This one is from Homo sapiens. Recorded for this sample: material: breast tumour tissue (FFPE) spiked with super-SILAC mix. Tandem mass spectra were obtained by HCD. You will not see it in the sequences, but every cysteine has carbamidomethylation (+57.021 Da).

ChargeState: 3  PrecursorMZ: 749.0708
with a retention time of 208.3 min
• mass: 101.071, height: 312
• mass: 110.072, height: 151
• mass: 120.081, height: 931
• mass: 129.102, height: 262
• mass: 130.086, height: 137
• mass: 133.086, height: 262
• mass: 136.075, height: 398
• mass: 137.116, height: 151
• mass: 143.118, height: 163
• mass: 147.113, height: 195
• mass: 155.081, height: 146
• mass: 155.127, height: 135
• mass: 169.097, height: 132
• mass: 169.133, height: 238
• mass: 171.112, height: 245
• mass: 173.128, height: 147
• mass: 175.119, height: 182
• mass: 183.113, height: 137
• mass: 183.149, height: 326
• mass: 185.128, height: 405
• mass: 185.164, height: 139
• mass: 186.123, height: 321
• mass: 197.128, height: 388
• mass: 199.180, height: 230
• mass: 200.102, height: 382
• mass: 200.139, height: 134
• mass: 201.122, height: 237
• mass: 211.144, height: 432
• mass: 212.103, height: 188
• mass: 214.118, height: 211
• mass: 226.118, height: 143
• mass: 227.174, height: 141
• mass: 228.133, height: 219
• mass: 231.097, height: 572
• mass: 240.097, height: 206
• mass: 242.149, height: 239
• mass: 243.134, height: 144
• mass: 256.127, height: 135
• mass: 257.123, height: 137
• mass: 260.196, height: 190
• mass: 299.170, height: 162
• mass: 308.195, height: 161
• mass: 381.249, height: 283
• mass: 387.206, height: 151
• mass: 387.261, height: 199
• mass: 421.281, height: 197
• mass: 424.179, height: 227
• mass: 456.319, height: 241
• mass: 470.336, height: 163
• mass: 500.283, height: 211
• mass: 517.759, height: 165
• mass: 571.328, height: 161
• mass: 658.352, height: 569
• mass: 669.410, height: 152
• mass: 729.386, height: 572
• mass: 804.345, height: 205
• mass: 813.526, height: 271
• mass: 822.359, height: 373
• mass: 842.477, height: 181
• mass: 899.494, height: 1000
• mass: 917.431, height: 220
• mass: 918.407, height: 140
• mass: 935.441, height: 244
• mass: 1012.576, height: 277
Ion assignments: y2 = 231.097 | y3 = 387.206 | y4 = 500.283 | y5 = 571.328 | y6 = 658.352 | y7 = 729.386 | y8 = 842.477 | y9 = 899.494 | y10 = 1012.576 | b2 = 257.123 | b7 = 822.359 | b8 = 935.441 | b2-17 = 240.097 | b7-18 = 804.345 | b8-18 = 917.431 | b8-17 = 918.407 | a1 = 101.071 | int. GLA = 242.149 | int. VAQ = 299.170 | F immonium = 120.081
Possible sequences:
1) QQTTFTDLVAQLGLASALRPD	secure
Mass error: +6.9 ppm
Matched intensity: 42%
Bonds covered: 12 of 20
Organism: Homo sapiens
Residues the ladder does not order: T3-D7, V9-Q11, P20-D21